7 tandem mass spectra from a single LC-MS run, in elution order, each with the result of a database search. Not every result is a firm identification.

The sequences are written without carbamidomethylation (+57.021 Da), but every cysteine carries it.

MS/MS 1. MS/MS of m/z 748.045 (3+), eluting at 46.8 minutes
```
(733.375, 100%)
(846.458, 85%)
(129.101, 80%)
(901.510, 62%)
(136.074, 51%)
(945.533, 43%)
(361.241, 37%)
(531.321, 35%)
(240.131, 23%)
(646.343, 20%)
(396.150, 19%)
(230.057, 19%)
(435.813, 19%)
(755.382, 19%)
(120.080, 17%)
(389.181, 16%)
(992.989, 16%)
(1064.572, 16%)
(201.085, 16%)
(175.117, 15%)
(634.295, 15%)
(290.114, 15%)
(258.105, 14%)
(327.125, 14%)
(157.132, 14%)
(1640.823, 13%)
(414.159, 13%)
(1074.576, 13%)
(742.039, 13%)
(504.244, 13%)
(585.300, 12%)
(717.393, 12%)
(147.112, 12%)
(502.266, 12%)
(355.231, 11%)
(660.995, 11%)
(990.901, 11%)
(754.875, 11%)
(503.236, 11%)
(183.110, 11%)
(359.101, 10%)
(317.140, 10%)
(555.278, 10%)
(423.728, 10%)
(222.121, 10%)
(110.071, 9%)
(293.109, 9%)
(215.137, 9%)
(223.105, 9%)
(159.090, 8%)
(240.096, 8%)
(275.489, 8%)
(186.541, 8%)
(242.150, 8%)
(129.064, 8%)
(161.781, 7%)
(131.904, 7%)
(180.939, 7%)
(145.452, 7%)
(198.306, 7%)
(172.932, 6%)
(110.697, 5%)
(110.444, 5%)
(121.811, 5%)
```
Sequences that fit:
1) EKFSQ(+0.98)LAEAYEVLSDEVKR, probability 60%
2) EKFSQLAEAYEVLSDEVKR at M+1, probability 35%
From protein: DnaJ homolog subfamily A member 3, mitochondrial (DNAJA3, Q96EY1)
Annotation for the leading candidate: 120.080 is immonium F, 136.074 is immonium Y, 175.117 is y1, 201.085 is internal AE, 240.131 is b2-18, 293.109 is internal YE, 423.728 is y7^2, 503.236 is b9^2, 531.321 is y4, 646.343 is y5, 733.375 is y6, 742.039 is precursor-18^3, 754.875 is y13^2, 755.382 is b13^2, 846.458 is y7, 945.533 is y8, 992.989 is y17^2, 1074.576 is y9

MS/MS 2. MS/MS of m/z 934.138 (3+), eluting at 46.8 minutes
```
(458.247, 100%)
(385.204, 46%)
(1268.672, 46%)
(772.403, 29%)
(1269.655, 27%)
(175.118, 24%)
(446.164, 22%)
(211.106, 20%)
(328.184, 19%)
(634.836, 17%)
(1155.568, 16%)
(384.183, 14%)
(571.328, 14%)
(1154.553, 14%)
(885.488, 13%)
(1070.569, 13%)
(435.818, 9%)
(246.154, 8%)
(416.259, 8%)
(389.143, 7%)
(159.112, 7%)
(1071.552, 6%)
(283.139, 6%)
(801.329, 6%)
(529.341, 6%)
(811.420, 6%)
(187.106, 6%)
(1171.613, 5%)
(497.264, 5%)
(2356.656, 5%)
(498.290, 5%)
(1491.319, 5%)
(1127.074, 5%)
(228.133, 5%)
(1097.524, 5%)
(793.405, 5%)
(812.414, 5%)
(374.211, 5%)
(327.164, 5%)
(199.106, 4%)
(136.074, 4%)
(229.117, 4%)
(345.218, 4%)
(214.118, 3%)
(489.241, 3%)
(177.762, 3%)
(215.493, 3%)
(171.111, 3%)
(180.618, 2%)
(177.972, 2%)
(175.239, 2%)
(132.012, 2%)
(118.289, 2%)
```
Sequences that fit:
1) SVVNSITGSSNVGDTLPTGQLSNIPWR at M+1, probability 35%
2) SVVNSITGSSN(+0.98)VGDTLPTGQLSNIPWR, probability 30%
3) SVVN(+0.98)SITGSSNVGDTLPTGQLSNIPWR, probability 25%
From protein: AP-3 complex subunit mu-1 (AP3M1, Q9Y2T2)
Annotation for the leading candidate: 159.112 is a2, 171.111 is internal PT-28, 175.118 is y1, 187.106 is b2, 199.106 is internal PT, 214.118 is internal VN, 228.133 is internal NI, 384.183 is internal PTGQ, 458.247 is y3, 497.264 is internal PTGQL, 571.328 is y4, 634.836 is y11^2, 772.403 is y6, 885.488 is y7, 1070.569 is y9, 1171.613 is y10, 1268.672 is y11

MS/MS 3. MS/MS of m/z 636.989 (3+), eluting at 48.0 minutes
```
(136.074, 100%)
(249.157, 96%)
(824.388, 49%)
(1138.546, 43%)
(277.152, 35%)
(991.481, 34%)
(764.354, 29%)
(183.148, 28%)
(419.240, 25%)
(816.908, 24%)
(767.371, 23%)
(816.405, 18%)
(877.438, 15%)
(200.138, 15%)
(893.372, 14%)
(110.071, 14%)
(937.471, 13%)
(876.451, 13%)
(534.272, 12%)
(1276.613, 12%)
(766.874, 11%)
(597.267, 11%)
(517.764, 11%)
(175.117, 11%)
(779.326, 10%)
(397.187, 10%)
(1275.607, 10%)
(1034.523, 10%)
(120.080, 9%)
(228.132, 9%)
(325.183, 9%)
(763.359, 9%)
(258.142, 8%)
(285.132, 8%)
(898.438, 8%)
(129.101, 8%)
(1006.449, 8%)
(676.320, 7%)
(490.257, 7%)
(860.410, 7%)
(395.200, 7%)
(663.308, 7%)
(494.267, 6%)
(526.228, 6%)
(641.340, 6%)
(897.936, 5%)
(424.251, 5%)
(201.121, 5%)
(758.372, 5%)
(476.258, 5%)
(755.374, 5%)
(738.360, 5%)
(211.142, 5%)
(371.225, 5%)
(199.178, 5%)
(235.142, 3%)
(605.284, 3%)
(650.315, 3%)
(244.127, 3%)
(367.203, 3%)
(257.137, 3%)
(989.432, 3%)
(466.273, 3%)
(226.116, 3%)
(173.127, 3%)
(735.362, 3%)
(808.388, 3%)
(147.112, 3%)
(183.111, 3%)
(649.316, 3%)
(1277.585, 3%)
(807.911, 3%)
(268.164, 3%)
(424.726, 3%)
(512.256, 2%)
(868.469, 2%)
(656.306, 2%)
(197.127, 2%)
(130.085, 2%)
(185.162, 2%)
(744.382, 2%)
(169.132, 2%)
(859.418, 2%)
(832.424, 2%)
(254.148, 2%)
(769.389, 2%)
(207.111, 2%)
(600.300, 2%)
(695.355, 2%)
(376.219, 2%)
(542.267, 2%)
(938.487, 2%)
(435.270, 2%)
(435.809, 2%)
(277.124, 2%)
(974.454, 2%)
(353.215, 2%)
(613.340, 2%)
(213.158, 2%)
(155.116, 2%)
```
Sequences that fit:
1) LYVGSLHFNITEDMLR at M+1, probability 90%
Mods: none
Calculated monoisotopic mass: 1906.9611 Da
Annotation: 110.071 is immonium H, 120.080 is immonium F, 136.074 is immonium Y, 173.127 is internal SL-28, 175.117 is y1, 183.111 is internal SL-18, 200.138 is internal NI-28, 201.121 is internal SL, 226.116 is internal VGS-18, 228.132 is internal NI, 244.127 is internal VGS, 249.157 is a2, 257.137 is internal HF-28, 258.142 is internal GSL, 277.152 is b2, 285.132 is internal HF, 376.219 is b3, 395.200 is internal GSLH, 419.240 is y3, 512.256 is internal LHFN, 663.308 is y5, 738.360 is y12^2, 764.354 is y6, 766.874 is y13^2, 767.371 is y13^2 iso1, 816.405 is y14^2, 816.908 is y14^2 iso1, 860.410 is y7-17, 877.438 is y7, 897.936 is y15^2, 898.438 is y15^2 iso1, 974.454 is y8-17, 991.481 is y8, 1138.546 is y9, 1275.607 is y10, 1276.613 is y10 iso1

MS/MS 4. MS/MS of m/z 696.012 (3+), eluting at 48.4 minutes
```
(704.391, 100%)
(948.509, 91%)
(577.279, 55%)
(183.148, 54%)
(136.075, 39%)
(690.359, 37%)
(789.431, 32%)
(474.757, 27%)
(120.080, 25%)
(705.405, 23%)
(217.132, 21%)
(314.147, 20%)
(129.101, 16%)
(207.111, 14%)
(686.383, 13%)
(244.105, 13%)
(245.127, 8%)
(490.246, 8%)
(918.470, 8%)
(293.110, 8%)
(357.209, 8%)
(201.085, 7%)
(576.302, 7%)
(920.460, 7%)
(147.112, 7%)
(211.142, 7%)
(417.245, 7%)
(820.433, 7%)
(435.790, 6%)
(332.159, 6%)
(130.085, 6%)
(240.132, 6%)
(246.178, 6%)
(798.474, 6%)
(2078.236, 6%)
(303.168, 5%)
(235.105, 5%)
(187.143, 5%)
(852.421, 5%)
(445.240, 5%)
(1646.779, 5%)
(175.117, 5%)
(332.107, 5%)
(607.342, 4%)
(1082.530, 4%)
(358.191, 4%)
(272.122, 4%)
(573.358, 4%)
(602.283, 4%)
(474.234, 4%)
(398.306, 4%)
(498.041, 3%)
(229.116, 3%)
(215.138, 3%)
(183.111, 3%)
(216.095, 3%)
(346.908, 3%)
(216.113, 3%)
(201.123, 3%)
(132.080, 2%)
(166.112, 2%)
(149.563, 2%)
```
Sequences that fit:
1) EKFSQLAEAYEVLSDEVK at M+1, probability 90%
Mods: none
Calculated monoisotopic mass: 2084.0314 Da
From protein: DnaJ homolog subfamily A member 3, mitochondrial (DNAJA3, Q96EY1)
Annotation: 120.080 is immonium F, 129.101 is y1-18, 130.085 is y1-17, 136.075 is immonium Y, 147.112 is y1, 240.132 is b2-18, 246.178 is y2, 272.122 is internal AEA, 332.107 is internal SDE, 357.209 is y3-18, 358.191 is y3-17, 474.234 is b4-18, 490.246 is y4, 577.279 is y5, 602.283 is b5-18, 690.359 is y6, 789.431 is y7, 918.470 is y8

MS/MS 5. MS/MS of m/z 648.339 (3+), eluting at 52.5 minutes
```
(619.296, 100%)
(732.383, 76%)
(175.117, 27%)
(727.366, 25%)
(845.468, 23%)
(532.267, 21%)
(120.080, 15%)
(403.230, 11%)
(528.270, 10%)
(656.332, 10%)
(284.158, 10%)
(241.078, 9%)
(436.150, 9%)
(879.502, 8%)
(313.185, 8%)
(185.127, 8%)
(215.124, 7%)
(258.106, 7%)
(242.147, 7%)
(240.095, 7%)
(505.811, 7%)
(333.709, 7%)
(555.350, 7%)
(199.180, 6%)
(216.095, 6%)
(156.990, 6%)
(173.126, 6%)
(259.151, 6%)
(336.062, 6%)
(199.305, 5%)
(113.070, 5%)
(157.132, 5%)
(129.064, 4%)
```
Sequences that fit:
1) LAQQSQALQELISELDR at M+1, probability 80%
2) LAQQSQALQ(+0.98)ELISELDR, probability 10%
From protein: E3 ubiquitin-protein ligase TRIM21 (TRIM21, P19474)
Annotation for the leading candidate: 157.132 is a2, 175.117 is y1, 185.127 is b2, 216.095 is internal QS, 240.095 is internal QE-18, 242.147 is internal LQ, 258.106 is internal QE, 313.185 is b3, 403.230 is y3, 528.270 is b5, 532.267 is y4, 619.296 is y5, 656.332 is b6, 727.366 is b7, 732.383 is y6, 845.468 is y7

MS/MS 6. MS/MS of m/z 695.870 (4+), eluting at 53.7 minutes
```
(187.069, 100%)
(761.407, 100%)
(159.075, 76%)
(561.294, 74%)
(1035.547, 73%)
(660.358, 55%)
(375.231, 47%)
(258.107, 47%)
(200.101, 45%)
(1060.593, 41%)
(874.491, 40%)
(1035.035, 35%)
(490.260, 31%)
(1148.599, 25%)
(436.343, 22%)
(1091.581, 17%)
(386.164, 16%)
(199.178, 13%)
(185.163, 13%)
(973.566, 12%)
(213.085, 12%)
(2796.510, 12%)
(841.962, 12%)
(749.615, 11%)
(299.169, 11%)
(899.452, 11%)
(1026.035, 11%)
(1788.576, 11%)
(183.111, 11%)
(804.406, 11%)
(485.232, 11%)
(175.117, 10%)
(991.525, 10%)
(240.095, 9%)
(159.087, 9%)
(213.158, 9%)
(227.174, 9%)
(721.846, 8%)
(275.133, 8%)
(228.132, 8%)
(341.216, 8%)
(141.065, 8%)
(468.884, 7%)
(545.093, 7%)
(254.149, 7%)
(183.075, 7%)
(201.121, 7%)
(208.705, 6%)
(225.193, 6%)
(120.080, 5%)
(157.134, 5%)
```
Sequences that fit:
1) DAAQVILSAIDEHDKISVLTVADTVR at M+1, probability 90%
Mods: none
Calculated monoisotopic mass: 2778.4763 Da
From protein: VWFA and cache domain-containing protein 1 (CACHD1, Q5VU97)
Annotation: 159.075 is a2, 175.117 is y1, 183.111 is internal LS-18, 185.163 is internal VI-28, 187.069 is b2, 199.178 is internal IL-28, 200.101 is internal AQ, 201.121 is internal LS, 213.158 is internal VI, 227.174 is internal IL, 228.132 is internal QV, 240.095 is b3-18, 258.107 is b3, 299.169 is internal AQV, 341.216 is internal QVI, 375.231 is y3, 386.164 is b4, 485.232 is b5, 490.260 is y4, 561.294 is y5, 660.358 is y6, 761.407 is y7, 841.962 is y15^2, 874.491 is y8, 899.452 is y16^2, 973.566 is y9, 991.525 is y18^2, 1026.035 is y19-18^2, 1035.035 is y19^2, 1060.593 is y10, 1091.581 is y20^2

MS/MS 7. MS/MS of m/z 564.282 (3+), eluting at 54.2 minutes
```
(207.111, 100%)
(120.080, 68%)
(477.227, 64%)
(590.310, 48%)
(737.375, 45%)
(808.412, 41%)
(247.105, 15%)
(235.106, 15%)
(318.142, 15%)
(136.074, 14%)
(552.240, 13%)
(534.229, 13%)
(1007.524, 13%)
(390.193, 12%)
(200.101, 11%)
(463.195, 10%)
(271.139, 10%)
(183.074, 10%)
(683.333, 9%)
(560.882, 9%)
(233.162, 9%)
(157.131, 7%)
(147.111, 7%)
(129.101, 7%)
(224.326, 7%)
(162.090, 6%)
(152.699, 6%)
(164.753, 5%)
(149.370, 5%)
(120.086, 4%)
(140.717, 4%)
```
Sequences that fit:
1) SFYTAIAQAFLSNEK at M+1, probability 90%
Mods: none
Calculated monoisotopic mass: 1688.8410 Da
From protein: E3 ubiquitin-protein ligase UBR5 (UBR5, O95071)
Annotation: 120.080 is immonium F, 129.101 is y1-18, 136.074 is immonium Y, 147.111 is y1, 200.101 is internal AQ, 207.111 is a2, 235.106 is b2, 271.139 is internal AQA, 390.193 is y3, 477.227 is y4, 552.240 is b5-18, 590.310 is y5, 683.333 is b6, 737.375 is y6, 808.412 is y7

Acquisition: Derived from Homo sapiens. The proteins were cleaved with trypsin. Fragmented using HCD.